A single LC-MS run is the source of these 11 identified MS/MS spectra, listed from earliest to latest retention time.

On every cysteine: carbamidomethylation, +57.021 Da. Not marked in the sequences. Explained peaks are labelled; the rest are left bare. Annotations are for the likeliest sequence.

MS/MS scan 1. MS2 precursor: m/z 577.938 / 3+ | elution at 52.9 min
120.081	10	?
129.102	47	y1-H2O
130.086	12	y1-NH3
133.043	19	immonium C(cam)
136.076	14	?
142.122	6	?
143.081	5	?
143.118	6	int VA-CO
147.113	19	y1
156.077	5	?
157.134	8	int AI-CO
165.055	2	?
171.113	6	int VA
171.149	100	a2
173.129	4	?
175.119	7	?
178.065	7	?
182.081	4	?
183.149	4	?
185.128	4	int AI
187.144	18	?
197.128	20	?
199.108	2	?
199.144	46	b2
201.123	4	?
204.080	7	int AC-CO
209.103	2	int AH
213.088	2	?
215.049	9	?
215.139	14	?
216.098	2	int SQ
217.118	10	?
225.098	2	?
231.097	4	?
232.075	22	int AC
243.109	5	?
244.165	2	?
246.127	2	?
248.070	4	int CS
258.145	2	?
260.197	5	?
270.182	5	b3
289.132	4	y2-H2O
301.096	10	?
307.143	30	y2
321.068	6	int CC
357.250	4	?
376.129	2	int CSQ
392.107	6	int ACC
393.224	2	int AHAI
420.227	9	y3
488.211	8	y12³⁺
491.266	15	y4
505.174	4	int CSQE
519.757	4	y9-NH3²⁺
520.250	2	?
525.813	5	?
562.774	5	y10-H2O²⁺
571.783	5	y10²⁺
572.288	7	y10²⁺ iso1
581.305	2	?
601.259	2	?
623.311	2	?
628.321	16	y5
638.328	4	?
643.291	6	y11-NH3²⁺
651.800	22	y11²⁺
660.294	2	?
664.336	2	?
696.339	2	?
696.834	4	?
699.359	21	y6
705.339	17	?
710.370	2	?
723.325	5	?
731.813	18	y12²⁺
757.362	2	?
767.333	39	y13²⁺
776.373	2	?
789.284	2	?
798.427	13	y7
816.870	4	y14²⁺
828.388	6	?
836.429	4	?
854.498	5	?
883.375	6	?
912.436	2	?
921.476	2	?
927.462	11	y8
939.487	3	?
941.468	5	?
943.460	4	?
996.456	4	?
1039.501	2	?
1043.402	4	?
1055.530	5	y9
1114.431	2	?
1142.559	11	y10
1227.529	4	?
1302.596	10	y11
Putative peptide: VVACCSQEVAHAICK [confident]
Elemental formula: C70H118N22O23S3 | Source protein: Inositol-1-monophosphatase (NEMVEDRAFT_v1g166138, A7S400) | Organism: Nematostella vectensis

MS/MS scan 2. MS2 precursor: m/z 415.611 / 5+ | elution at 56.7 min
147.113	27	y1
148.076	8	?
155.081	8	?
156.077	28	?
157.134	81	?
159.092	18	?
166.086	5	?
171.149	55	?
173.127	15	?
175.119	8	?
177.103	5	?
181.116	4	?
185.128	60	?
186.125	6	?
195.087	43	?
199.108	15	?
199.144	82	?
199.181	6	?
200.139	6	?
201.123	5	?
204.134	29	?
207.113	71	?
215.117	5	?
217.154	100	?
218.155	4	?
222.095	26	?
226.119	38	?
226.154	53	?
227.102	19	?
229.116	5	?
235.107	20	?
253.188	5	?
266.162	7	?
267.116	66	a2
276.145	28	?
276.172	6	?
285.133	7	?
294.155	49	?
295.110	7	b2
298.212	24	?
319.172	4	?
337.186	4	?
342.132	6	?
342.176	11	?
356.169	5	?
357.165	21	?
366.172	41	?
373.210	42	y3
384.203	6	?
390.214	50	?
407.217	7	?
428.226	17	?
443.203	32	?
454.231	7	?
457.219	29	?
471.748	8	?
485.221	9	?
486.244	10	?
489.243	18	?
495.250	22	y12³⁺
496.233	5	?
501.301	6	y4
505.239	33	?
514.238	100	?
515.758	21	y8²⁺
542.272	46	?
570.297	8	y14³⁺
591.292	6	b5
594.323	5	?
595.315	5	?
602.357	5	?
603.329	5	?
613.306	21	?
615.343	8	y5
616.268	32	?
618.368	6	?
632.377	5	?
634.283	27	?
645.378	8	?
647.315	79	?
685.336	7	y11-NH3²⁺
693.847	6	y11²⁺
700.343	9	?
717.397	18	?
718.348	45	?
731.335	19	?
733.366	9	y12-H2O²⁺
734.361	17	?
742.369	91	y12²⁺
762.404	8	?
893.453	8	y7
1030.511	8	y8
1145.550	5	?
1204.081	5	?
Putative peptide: MYAPKPQIDHMFNKPEK [confident]
Elemental formula: C94H144N24O25S2 | Source protein: Dolichyl-diphosphooligosaccharide--protein glycosyltransferase subunit 2 (NEMVEDRAFT_v1g245416, A7SI16) | Organism: Nematostella vectensis

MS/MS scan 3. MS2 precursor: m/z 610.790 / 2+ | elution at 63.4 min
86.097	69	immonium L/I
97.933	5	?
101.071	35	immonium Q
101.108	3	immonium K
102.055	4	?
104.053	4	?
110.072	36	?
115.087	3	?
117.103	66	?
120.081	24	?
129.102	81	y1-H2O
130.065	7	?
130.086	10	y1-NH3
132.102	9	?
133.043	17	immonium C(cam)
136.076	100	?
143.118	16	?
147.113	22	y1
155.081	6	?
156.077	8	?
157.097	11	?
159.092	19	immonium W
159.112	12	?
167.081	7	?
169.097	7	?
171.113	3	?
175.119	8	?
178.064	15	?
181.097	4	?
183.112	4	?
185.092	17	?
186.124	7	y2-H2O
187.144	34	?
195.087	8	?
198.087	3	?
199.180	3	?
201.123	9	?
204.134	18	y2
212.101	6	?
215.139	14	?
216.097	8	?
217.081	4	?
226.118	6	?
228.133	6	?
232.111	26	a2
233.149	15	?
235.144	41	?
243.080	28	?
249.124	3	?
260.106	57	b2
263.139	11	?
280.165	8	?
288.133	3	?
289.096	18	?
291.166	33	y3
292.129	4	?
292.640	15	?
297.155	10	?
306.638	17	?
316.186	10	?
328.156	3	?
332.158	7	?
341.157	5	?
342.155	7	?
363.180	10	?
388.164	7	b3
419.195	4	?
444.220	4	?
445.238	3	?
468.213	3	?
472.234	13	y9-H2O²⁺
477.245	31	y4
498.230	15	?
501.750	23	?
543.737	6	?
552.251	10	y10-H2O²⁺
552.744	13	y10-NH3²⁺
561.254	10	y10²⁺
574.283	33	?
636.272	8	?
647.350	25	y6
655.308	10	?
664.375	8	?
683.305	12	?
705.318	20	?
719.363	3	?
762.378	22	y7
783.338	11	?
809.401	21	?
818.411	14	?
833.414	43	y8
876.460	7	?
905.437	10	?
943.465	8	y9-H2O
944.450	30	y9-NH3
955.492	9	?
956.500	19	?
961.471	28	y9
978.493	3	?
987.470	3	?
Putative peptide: VCQADGLWSGK [confident]
Elemental formula: C52H81N15O17S | Source protein: Sushi domain-containing protein (NEMVEDRAFT_v1g125072, A7SNM5) | Organism: Nematostella vectensis

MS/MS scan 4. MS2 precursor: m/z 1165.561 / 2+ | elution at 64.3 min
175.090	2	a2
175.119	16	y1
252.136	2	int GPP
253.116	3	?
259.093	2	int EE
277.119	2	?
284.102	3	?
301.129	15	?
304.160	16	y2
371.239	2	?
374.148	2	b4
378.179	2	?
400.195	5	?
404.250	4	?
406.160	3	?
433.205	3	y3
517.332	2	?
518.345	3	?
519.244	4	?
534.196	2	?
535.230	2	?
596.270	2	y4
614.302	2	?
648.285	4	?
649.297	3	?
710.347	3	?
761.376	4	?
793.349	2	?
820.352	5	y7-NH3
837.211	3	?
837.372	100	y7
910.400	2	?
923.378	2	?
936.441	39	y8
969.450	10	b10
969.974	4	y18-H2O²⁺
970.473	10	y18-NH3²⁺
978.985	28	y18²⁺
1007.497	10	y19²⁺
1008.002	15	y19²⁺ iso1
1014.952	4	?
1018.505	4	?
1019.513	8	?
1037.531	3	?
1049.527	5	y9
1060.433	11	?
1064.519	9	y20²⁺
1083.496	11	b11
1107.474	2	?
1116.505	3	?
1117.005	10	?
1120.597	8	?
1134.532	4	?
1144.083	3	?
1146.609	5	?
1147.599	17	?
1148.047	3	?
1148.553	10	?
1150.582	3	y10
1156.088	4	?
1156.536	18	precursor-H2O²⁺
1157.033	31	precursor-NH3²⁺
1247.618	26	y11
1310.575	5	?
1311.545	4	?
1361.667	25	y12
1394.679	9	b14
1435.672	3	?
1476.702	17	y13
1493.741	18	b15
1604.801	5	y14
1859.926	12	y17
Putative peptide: MANGPPGTKDNPTIVPSGYEER [confident]
Elemental formula: C99H156N28O35S | Source protein: Cytochrome c oxidase subunit 5B, mitochondrial (NEMVEDRAFT_v1g116927, A7SG22) | Organism: Nematostella vectensis

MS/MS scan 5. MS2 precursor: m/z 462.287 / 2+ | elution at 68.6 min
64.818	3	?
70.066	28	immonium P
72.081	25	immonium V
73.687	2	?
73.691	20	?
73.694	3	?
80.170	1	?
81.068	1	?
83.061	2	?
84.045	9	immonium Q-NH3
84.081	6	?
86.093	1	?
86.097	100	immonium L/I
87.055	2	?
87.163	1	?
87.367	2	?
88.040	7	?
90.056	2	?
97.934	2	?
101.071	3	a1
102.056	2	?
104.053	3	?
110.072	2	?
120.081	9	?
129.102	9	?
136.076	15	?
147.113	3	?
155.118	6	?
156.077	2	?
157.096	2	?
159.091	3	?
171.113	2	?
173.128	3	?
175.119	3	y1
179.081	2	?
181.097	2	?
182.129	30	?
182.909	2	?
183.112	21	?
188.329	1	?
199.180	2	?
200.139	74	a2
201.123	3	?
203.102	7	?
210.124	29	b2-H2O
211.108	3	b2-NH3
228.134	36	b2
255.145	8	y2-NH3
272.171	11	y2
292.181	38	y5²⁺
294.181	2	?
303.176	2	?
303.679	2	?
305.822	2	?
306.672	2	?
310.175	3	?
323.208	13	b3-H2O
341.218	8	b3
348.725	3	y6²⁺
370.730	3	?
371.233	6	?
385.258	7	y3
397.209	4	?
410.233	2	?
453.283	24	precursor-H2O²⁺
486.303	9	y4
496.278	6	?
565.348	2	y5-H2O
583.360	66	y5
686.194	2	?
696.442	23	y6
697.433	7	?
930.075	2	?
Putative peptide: QVLPTIPR [confident]
Elemental formula: C42H74N12O11 | Source protein: Coatomer subunit beta' (NEMVEDRAFT_v1g239070, A7RL77) | Organism: Nematostella vectensis

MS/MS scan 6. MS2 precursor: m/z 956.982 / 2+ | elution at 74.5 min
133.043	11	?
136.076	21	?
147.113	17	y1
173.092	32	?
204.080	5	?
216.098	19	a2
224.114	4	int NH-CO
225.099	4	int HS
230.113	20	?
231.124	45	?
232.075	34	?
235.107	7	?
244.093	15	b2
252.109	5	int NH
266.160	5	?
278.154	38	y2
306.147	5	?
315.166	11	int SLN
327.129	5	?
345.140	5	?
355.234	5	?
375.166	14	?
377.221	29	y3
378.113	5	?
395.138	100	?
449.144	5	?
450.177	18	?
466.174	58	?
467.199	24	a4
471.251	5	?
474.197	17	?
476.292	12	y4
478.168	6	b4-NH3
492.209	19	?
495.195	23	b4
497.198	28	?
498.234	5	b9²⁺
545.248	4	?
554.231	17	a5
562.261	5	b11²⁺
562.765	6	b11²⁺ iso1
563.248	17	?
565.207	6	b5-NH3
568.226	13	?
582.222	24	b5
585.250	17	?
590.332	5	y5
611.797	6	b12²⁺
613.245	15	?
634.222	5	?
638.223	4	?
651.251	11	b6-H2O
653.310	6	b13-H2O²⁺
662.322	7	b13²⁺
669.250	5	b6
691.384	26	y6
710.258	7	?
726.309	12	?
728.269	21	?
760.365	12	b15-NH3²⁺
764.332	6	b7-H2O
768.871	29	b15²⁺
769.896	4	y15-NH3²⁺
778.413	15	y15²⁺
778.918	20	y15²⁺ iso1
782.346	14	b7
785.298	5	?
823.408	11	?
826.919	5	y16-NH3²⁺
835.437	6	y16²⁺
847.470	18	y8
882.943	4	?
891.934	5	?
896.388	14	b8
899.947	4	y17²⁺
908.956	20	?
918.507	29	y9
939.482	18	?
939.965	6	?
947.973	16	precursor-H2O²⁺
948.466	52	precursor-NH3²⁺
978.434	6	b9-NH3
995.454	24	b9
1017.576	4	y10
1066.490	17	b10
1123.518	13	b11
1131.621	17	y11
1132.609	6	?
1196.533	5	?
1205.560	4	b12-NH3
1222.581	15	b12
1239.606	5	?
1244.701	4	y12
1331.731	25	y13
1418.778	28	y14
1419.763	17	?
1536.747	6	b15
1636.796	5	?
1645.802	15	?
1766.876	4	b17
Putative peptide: NENHSSLNVAGVTNVVMK [confident]
Elemental formula: C79H133N25O28S | Source protein: EGF-like domain-containing protein (NEMVEDRAFT_v1g213913, A7SKZ9) | Organism: Nematostella vectensis

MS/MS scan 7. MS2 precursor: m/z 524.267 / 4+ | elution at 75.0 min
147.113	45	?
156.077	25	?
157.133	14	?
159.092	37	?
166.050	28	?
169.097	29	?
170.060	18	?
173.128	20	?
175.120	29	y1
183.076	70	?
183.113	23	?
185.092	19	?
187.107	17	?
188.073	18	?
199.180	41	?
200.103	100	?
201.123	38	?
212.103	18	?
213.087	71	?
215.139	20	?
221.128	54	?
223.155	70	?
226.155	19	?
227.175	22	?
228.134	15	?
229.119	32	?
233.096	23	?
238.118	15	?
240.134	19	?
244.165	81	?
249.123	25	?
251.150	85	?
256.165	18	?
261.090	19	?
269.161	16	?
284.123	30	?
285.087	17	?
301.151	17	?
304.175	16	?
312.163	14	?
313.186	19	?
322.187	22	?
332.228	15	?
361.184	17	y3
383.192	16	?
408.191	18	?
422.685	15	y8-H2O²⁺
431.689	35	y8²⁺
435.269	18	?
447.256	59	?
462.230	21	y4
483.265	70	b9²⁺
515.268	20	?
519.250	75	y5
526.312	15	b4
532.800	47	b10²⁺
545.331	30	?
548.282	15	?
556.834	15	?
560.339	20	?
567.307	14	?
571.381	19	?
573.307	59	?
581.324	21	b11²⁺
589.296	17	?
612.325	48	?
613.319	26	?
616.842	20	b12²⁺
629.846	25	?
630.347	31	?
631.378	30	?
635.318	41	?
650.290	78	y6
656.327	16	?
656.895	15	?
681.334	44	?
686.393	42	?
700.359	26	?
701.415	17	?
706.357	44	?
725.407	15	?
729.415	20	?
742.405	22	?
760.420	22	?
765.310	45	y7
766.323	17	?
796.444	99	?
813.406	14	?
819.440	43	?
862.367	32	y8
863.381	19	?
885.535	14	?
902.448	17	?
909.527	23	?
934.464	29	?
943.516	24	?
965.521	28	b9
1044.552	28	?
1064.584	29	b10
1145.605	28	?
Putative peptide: KHFIGPGLDVPAPDMGTGER [confident]
Elemental formula: C92H144N26O28S | Source protein: Glutamate dehydrogenase (NEMVEDRAFT_v1g243194, A7S6F3) | Organism: Nematostella vectensis

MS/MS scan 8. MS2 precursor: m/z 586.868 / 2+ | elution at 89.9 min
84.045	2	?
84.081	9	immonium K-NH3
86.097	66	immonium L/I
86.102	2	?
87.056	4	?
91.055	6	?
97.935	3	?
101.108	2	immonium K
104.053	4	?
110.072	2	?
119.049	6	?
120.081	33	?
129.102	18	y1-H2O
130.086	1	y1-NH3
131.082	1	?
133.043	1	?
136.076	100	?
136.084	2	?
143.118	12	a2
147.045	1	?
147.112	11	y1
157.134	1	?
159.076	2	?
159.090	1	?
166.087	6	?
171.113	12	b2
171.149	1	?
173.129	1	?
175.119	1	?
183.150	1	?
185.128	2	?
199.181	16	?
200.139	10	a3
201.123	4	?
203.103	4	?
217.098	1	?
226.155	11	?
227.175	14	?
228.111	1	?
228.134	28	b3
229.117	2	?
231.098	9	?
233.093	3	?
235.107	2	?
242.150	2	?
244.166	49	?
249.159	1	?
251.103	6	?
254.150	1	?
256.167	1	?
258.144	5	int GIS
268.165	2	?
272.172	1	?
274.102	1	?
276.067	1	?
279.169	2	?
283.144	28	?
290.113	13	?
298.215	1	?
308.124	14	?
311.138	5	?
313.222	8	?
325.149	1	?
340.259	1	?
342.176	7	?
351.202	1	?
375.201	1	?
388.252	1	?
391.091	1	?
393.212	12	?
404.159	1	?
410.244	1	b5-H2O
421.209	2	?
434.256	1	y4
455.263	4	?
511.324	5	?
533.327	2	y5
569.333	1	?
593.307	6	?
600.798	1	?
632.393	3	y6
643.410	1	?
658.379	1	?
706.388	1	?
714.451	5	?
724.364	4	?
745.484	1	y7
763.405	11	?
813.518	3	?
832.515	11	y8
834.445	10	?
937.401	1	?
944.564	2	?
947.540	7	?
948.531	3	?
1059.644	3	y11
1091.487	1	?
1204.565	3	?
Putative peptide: LGGISLVVTSVK [confident]
Elemental formula: C53H97N13O16 | Source protein: Tudor domain-containing protein (NEMVEDRAFT_v1g246510, A7SP53) | Organism: Nematostella vectensis
Likely interfering peptide: LIIAGISAYPR, charge 2, m/z 587.35; its peaks: y1 at 175.119, b2 at 227.175, y2 at 272.172, b3 at 340.259, y5 at 593.307, y6 at 706.388, y7 at 763.405, y8 at 834.445

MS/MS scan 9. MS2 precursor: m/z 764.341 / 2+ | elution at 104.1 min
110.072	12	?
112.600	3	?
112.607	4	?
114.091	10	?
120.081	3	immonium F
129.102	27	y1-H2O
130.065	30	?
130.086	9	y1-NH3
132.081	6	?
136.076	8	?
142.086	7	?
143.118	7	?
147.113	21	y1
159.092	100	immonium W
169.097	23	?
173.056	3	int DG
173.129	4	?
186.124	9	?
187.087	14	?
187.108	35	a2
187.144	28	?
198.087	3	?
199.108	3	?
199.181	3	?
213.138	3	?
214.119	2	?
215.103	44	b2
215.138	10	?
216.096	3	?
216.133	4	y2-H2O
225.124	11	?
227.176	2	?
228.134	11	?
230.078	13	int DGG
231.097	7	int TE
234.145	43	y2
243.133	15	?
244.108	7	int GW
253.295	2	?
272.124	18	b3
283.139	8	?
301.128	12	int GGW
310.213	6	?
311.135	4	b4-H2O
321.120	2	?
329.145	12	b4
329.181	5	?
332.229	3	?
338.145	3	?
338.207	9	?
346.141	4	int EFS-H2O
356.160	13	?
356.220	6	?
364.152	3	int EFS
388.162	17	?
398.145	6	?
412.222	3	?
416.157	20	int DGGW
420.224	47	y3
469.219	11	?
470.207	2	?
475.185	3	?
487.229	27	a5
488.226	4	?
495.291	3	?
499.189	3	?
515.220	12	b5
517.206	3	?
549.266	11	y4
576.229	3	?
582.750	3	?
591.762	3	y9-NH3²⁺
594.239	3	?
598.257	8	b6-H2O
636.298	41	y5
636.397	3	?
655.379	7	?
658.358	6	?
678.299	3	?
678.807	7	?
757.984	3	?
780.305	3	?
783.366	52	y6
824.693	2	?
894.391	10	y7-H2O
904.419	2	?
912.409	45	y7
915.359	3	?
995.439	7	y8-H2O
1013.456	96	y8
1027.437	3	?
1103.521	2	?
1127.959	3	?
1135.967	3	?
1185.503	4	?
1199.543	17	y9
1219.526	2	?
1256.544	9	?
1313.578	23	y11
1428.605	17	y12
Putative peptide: VDGGWTEFSEWSK [confident]
Elemental formula: C70H94N16O23 | Source protein: Uncharacterized protein (NEMVEDRAFT_v1g121670, A7SKJ0) | Organism: Nematostella vectensis

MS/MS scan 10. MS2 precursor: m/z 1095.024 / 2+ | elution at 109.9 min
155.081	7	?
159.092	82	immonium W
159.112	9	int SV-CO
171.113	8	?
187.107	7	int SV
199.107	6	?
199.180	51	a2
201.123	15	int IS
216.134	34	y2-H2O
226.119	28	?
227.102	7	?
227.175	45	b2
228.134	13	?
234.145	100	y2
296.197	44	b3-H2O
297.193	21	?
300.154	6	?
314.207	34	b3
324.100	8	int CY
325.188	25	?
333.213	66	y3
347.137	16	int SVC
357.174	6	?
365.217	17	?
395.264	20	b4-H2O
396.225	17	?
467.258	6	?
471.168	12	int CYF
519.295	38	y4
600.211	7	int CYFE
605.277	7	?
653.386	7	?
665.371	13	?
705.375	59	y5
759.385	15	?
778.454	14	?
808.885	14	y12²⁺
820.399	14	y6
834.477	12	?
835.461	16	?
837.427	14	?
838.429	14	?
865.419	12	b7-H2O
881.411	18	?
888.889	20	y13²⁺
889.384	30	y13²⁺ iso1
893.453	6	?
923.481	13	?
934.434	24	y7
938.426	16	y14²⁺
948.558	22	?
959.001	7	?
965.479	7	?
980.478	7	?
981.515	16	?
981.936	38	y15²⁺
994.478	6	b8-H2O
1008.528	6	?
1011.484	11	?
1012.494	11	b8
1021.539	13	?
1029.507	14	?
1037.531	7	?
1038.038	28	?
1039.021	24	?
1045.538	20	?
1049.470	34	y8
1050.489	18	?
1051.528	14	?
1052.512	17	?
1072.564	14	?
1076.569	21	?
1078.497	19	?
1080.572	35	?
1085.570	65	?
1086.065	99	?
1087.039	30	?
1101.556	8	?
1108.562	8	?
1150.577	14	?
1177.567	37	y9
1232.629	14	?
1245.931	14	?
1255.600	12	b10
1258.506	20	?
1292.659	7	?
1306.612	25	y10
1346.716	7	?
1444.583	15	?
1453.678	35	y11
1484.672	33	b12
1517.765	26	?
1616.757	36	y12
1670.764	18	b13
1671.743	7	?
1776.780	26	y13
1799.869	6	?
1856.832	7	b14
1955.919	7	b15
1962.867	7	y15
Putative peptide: LISVCYFEKDNDWWVSK [confident]
Elemental formula: C102H145N23O29S | Source protein: Actin-related protein 2/3 complex subunit (NEMVEDRAFT_v1g236117, A7SZA7) | Organism: Nematostella vectensis

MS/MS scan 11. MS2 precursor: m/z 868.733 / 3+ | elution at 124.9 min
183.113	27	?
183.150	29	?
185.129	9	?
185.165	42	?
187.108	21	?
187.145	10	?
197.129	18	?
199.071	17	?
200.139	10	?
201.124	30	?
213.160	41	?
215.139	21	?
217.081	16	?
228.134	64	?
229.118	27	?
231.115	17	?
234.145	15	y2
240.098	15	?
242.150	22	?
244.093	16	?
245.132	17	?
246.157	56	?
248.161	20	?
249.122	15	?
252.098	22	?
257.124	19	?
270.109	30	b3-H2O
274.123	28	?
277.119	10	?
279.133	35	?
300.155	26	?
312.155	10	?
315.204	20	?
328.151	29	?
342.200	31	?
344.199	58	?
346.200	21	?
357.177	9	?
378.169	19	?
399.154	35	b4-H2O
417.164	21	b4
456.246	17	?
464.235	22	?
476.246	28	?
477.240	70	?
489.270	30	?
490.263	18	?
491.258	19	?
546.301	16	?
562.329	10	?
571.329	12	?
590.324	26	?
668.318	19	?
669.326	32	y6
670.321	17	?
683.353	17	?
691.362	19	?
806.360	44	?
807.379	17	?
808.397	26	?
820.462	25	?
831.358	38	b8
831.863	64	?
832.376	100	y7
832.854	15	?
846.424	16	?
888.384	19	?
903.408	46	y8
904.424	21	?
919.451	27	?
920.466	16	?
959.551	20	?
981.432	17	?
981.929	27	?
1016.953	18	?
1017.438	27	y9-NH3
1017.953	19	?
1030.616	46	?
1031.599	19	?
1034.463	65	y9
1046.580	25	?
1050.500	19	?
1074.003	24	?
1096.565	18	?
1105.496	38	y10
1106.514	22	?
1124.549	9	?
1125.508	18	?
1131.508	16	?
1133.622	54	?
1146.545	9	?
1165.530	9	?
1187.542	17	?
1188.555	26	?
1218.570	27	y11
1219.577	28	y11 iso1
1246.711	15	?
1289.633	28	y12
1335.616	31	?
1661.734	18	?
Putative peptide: (+42.01)-ASSEQQSADQQLALAMAYSNAYSK [fairly confident]
Elemental formula: C109H170N30O42S | Source protein: RRM domain-containing protein (NEMVEDRAFT_v1g240452, A7RSW7) | Organism: Nematostella vectensis

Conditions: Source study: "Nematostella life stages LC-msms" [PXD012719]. The material is from Nematostella vectensis. Protease for the digest: trypsin. Instrument: Q Exactive, HCD.